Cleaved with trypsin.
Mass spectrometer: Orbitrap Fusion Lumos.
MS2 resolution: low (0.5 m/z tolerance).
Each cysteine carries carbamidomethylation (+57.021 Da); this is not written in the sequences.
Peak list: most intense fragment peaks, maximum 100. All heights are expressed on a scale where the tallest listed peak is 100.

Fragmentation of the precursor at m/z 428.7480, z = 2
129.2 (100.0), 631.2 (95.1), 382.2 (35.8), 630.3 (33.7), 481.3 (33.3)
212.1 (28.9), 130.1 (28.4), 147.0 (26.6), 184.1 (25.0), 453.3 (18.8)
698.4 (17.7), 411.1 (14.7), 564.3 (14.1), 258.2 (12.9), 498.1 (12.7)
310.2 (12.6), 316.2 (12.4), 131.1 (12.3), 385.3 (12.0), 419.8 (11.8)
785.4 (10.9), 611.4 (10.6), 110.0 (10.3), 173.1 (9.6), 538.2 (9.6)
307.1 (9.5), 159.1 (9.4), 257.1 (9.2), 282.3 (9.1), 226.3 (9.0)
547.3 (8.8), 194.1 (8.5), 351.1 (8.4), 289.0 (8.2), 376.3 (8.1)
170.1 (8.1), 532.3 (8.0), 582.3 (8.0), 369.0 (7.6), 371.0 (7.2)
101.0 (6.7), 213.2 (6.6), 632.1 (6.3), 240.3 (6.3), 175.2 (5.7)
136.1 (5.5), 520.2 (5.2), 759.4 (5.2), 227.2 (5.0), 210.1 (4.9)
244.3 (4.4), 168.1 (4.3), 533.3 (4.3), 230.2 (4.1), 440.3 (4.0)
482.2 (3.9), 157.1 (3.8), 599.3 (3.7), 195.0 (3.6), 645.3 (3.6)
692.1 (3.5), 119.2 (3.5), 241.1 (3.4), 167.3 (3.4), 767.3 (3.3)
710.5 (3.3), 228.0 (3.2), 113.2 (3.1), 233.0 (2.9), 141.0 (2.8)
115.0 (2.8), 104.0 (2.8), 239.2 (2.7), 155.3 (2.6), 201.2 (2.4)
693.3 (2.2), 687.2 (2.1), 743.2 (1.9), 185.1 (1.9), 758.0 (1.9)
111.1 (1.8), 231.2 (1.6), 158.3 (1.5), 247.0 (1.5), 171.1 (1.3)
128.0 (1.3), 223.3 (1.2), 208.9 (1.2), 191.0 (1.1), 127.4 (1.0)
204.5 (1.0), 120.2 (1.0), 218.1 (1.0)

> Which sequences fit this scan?
PNLQEKK
Assignment confidence: good
Lower-ranked matches: KPSPAGTAK (speculative)

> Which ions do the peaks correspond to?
[(147.0, "y1 +K"), (532.3, "y4 +QEK"), (645.3, "y5 +L"), (759.4, "y6 +N"), (212.1, "b2 +PN"), (453.3, "b4 +LQ"), (582.3, "b5 +E"), (710.5, "b6 +K"), (129.2, "y1-H2O"), (194.1, "b2-H2O"), (307.1, "b3-H2O"), (564.3, "b5-H2O"), (184.1, "a2"), (419.8, "prec-H2O^2+")]

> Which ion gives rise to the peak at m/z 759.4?
You are looking at y6 at m/z 759.4, which corresponds to the last 6 residues (NLQEKK), charge 1+.

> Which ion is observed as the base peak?
The signal at m/z 129.2 corresponds to y1-H2O, namely the last residue (K), charge 1+ after loss of water.

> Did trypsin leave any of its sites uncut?
Missed cleavage count: 1; located after K6.

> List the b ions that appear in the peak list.
b2, b4, b5 and b6.